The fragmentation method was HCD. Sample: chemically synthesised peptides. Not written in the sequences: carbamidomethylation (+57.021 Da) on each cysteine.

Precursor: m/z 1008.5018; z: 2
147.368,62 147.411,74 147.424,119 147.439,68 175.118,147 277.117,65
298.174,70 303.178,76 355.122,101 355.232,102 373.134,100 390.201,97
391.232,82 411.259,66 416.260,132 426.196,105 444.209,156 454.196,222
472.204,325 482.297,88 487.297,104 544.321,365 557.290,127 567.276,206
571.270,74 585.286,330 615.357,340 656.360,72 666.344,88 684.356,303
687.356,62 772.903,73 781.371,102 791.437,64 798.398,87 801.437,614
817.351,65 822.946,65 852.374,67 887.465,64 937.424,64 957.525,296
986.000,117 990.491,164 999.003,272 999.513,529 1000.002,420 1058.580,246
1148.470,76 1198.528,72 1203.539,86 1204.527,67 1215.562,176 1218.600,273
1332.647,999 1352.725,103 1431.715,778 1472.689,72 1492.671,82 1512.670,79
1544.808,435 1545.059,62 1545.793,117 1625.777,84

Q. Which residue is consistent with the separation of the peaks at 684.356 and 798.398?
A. A residue mass of 114.043, that of asparagine (N), matches the observed gap of 114.042.

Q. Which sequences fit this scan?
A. EGADVIVNCTGVWAGALQR (99%)

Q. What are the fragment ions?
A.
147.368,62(none) 147.411,74(none) 147.424,119(none) 147.439,68(none) 175.118,147(y1) 277.117,65(none)
298.174,70(none) 303.178,76(y2) 355.122,101(b4-H2O) 355.232,102(none) 373.134,100(b4) 390.201,97(none)
391.232,82(none) 411.259,66(none) 416.260,132(y3) 426.196,105(none) 444.209,156(a5) 454.196,222(b5-H2O)
472.204,325(b5) 482.297,88(none) 487.297,104(y4) 544.321,365(y5) 557.290,127(a6) 567.276,206(b6-H2O)
571.270,74(none) 585.286,330(b6) 615.357,340(y6) 656.360,72(a7) 666.344,88(b7-H2O) 684.356,303(b7)
687.356,62(none) 772.903,73(y14++) 781.371,102(b8-NH3) 791.437,64(none) 798.398,87(b8) 801.437,614(y7)
817.351,65(none) 822.946,65(none) 852.374,67(none) 887.465,64(none) 937.424,64(none) 957.525,296(y9)
986.000,117(none) 990.491,164(none) 999.003,272(none) 999.513,529(none) 1000.002,420(none) 1058.580,246(y10)
1148.470,76(none) 1198.528,72(b12-NH3) 1203.539,86(none) 1204.527,67(none) 1215.562,176(b12) 1218.600,273(y11)
1332.647,999(y12) 1352.725,103(none) 1431.715,778(y13) 1472.689,72(b14) 1492.671,82(none) 1512.670,79(b15-NH3)
1544.808,435(y14) 1545.059,62(none) 1545.793,117(none) 1625.777,84(none)

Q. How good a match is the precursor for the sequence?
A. We calculate m/z 1008.5020, so the error is -0.2 ppm.